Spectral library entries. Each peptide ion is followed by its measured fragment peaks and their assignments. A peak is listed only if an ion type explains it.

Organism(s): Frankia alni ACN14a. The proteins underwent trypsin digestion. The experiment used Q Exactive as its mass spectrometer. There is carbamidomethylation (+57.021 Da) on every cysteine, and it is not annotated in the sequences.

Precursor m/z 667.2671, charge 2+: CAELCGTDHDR
1. 102.055,5 immonium E
2. 133.043,20 a1+
3. 175.119,37 y1+
4. 201.087,6 int(AE)
5. 204.080,60 a2+
6. 232.075,65 b2+
7. 290.146,8 y2+
8. 343.108,5 b3-H2O+
9. 361.118,100 b3+
10. 427.205,41 y3+
11. 430.670,9 y7++
12. 446.206,5 a4+
13. 474.204,10 b4+
14. 487.213,6 y8++
15. 542.232,8 y4+
16. 542.730,9 y9-H2O++
17. 551.732,4 y9++
18. 587.256,4 y10++
19. 643.283,7 y5+
20. 658.748,10 precursor-NH3++
21. 700.301,49 y6+
22. 842.317,2 y7-H2O+
23. 843.311,13 y7-NH3+
24. 860.331,69 y7+
25. 956.396,2 y8-NH3+
26. 973.417,48 y8+
27. 1084.456,9 y9-H2O+
28. 1102.460,33 y9+
29. 1173.505,6 y10+
Est. probability: 99%

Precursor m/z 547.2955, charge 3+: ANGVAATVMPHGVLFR
1. 115.087,6 int(AA-CO)
2. 120.081,7 immonium F
3. 129.102,12 int(GV-CO)
4. 143.081,6 int(AA)
5. 143.118,6 int(VA-CO)
6. 155.082,11 int(AT-H2O)
7. 157.097,8 int(GV)
8. 158.093,6 a2+
9. 169.061,12 b2-NH3+
10. 171.113,11 int(VA)
11. 172.071,6 int(NG)
12. 173.092,17 int(AT)
13. 173.129,7 int(TV-CO)
14. 175.119,29 y1+
15. 186.087,23 b2+
16. 201.123,10 int(TV)
17. 225.099,11 b3-H2O+
18. 226.119,27 int(AAT-H2O)
19. 228.134,9 int(GVA)
20. 235.120,6 int(PH)
21. 242.150,8 int(VAA)
22. 243.109,31 b3+
23. 244.131,13 int(AAT)
24. 343.198,9 int(VAAT)
25. 364.714,25 y6++
26. 413.241,22 y7++
27. 478.761,8 y8++
28. 578.822,6 y10++
29. 591.367,17 y5+
30. 614.337,8 y11++
31. 649.855,8 y12++
32. 728.422,11 y6+
33. 825.474,100 y7+
34. 956.515,31 y8+
35. 1055.584,11 y9+
36. 1156.640,7 y10+
Est. probability: 99%

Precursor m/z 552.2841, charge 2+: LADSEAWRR
1. 86.097,48 immonium L/I
2. 102.055,4 immonium E
3. 112.087,14 immonium R-NH3
4. 157.134,23 a2+
5. 158.092,2 y1-NH3+
6. 159.091,2 immonium W
7. 175.119,48 y1+
8. 185.128,18 b2+
9. 288.119,9 int(SEA)
10. 294.672,12 y4++
11. 300.156,7 b3+
12. 393.704,4 y6-H2O++
13. 402.709,100 y6++
14. 460.222,13 y7++
15. 495.742,11 y8++
16. 500.274,6 y3-NH3+
17. 543.278,10 precursor-H2O++
18. 543.777,12 precursor-H2O++ iso1
19. 571.312,8 y4-NH3+
20. 588.342,4 y4+
21. 700.357,4 y5-NH3+
22. 787.383,6 y6-NH3+
23. 902.407,16 y7-NH3+
24. 919.440,4 y7+
25. 929.445,6 b8+
26. 973.451,10 y8-NH3+
Est. probability: 99%